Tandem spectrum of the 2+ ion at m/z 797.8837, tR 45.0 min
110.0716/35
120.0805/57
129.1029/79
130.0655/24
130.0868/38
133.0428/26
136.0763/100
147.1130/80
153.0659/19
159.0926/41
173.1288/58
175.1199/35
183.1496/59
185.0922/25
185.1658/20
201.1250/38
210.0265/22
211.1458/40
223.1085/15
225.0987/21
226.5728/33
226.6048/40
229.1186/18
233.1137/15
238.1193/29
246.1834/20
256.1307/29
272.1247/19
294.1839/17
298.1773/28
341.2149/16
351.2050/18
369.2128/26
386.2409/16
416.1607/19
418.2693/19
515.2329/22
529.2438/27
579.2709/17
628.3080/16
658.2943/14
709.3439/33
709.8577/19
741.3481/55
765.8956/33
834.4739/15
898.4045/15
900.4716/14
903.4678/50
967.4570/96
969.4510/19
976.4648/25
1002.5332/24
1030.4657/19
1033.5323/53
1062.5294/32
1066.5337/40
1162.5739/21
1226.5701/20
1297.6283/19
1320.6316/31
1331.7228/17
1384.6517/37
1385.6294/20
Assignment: LPSAC(+57.02)VGDMVM(+15.99)ATVK (0.55) or LPSAC(+57.02)VGDM(+15.99)VMATVK (0.45)
Observed mass: 1593.753 Da
Annotated peaks, taking the likeliest candidate: 967.4570: y9 | 147.1130: y1 | 129.1029: y1-H2O | 183.1496: a2 | 741.3481: y14++ | 903.4678: y9-CH4SO | 1066.5337: y10 | 211.1458: b2 | 130.0868: y1-NH3 | 1384.6517: y13 | 765.8956: prec-CH4SO++ | 709.3439: y14-CH4SO++ | 1320.6316: y13-CH4SO | 238.1193: internal-PSA-H2O | 256.1307: internal-PSA | 298.1773: b3 | 529.2438: b5 | 369.2128: b4 | 133.0428: immonium C(cam) | 1002.5332: y10-CH4SO | 515.2329: internal-PSAC(+57.02)V | 1226.5701: y11 | 246.1834: y2 | 418.2693: y4 | 416.1607: internal-PSAC(+57.02) | 1030.4657: b10 | 272.1247: internal-VGD | 351.2050: b4-H2O | 628.3080: b6

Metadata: Taxon: Arabidopsis thaliana. Sample conditions: strain: Col-0; genotype: wild type; treatment: 15N metabolic labelling. Peptides were generated by digestion with trypsin. Spectra were recorded on Orbitrap Exploris 240 using HCD fragmentation.